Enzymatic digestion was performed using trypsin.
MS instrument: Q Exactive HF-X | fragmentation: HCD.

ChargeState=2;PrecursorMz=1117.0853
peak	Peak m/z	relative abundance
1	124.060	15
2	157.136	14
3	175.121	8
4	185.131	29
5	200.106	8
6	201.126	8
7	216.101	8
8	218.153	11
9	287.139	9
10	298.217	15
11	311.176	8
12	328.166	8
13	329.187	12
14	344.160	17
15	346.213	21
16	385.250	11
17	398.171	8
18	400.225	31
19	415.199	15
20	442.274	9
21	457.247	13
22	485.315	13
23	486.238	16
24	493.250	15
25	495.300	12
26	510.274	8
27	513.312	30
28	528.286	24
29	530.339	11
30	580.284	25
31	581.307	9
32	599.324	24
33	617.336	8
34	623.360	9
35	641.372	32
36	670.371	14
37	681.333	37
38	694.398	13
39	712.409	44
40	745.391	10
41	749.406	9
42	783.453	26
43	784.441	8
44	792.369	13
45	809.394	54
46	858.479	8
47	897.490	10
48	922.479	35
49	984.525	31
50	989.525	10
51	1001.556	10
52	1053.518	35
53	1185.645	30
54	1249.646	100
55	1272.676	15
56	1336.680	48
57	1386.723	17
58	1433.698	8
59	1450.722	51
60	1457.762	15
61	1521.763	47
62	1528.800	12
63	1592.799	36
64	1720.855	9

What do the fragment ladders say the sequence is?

Precursor m/z 1117.0853 at 2+ works out to 2232.156 Da neutral mass.

The y-ion series, read from the C-terminus, with a start of 19.018 (water plus a proton):
y2 218.153: +199.135 = possibly A + K
y 346.213: +128.060 = possibly Q, or A + G
y 493.250: +147.037 = M(+15.99)
y 580.284: +87.034 = S
y 681.333: +101.049 = T
y 809.394: +128.061 = Q
y 922.479: +113.085 = L/I
y 1053.518: +131.039 = M
y 1249.646: +196.128 = possibly P + V
y 1336.680: +87.034 = S
y 1450.722: +114.042 = N
y 1521.763: +71.041 = A
y 1592.799: +71.036 = A
y 1720.855: +128.056 = Q
Remainder from the last y ion to MH+: 512.31 = a stretch that the mass alone does not identify

b series read N-terminus first; origin at a proton (1.007):
b2 185.131: +184.124 = possibly A + L/I
b3 298.217: +113.086 = L/I
b4 385.250: +87.033 = S
b5 442.274: +57.024 = G
b6 513.312: +71.038 = A
b7 641.372: +128.060 = Q
b8 712.409: +71.037 = A
b9 783.453: +71.044 = A
b10 897.490: +114.037 = N
b11 984.525: +87.035 = S

Result: (184.124 Da)LSGAQAANS(196.128 Da)MLQTSM(ox)(128.060 Da)(199.135 Da), incomplete where a mass is shown. Mass does not tell L from I, so L stands for either.

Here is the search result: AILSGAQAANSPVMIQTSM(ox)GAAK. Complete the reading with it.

AI accounts for the 184.124 gap (calc. 184.121).
PV accounts for the 196.128 gap (calc. 196.121).
GA accounts for the 128.060 gap (calc. 128.059).
AK accounts for the 199.135 gap (calc. 199.132).
Its calculated mass is 2232.124 Da, and the precursor gives 2232.156.

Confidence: confident, 99%
Fragment ions: [(157.136, "a2"), (185.131, "b2"), (200.106, "int(AQ)"), (201.126, "y2-NH3"), (216.101, "int(SGA)"), (218.153, "y2"), (298.217, "b3"), (328.166, "int(GAQA)"), (329.187, "y4-NH3"), (344.160, "int(SGAQ)"), (346.213, "y4"), (385.250, "b4"), (442.274, "b5"), (485.315, "a6"), (493.250, "y5"), (495.300, "b6-H2O"), (513.312, "b6"), (580.284, "y6"), (617.336, "y7-CH4SO"), (623.360, "b7-H2O"), (641.372, "b7"), (670.371, "int(PVMIQT)"), (681.333, "y7"), (694.398, "b8-H2O"), (712.409, "b8"), (745.391, "y8-CH4SO"), (783.453, "b9"), (792.369, "y8-NH3"), (809.394, "y8"), (858.479, "y9-CH4SO"), (897.490, "b10"), (922.479, "y9"), (984.525, "b11"), (989.525, "y10-CH4SO"), (1053.518, "y10"), (1185.645, "y12-CH4SO"), (1249.646, "y12"), (1272.676, "y13-CH4SO"), (1336.680, "y13"), (1386.723, "y14-CH4SO"), (1433.698, "y14-NH3"), (1450.722, "y14"), (1457.762, "y15-CH4SO"), (1521.763, "y15"), (1528.800, "y16-CH4SO"), (1592.799, "y16"), (1720.855, "y17")]